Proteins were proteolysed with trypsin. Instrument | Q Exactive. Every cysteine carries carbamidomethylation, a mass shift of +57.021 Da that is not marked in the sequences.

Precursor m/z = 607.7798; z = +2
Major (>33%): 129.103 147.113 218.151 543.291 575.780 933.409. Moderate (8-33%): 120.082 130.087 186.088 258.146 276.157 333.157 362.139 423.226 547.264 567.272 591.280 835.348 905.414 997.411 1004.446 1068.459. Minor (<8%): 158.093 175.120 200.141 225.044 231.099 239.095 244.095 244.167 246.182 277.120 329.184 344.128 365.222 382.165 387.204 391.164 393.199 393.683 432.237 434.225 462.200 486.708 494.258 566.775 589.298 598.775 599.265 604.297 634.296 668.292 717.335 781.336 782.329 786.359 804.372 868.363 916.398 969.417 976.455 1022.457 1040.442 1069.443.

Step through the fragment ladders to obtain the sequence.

In neutral form, the 2+ precursor at m/z 607.7798 has a mass of 1213.545 Da.

y ladder from the C-terminus, baseline water + proton = 19.018:
y1 147.113: +128.095 = K
y2 218.151: +71.038 = A
y4 434.225: +216.074 = a mass that would fit D + T, or E + S
y6 668.292: +234.067 = a mass that would fit M(+15.99) + S
Delta mass, final y ion to intact peptide (MH+): 546.26 = an open gap

b series, reading in from the N-terminus, initial value a proton (1.007):
b(n) 432.237: +431.230 = an open gap
b(n) 547.264: +115.027 = D
b(n) 634.296: +87.032 = S
b(n) 781.336: +147.040 = M(+15.99)
b(n) 868.363: +87.027 = S
b(n) 997.411: +129.048 = E
Final b -> MH+ less water: 199.13 = a mass that would fit A + K

Combined: [431.230 Da]DSM[+15.9949]SEAK. These steps give only the mass of each gap.

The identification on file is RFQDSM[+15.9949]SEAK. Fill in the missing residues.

431.230 = RFQ (calculated 431.228)
Its calculated mass is 1213.540 Da, and the precursor gives 1213.545.

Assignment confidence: very high, 99%
Marked peaks: 120.082 imm(F), 129.103 y1-18, 130.087 y1-17, 147.113 y1, 200.141 y2-18, 218.151 y2, 329.184 y3-18, 382.165 b6-18(2+), 391.164 b6(2+), 432.237 b3, 434.225 y4, 547.264 b4, 575.780 precursor-64(2+), 598.775 precursor-18(2+), 599.265 precursor-17(2+), 604.297 y6-64, 634.296 b5, 668.292 y6, 717.335 b6-64, 781.336 b6, 868.363 b7, 933.409 b8-64, 969.417 a8, 997.411 b8, 1004.446 b9-64, 1040.442 y9-18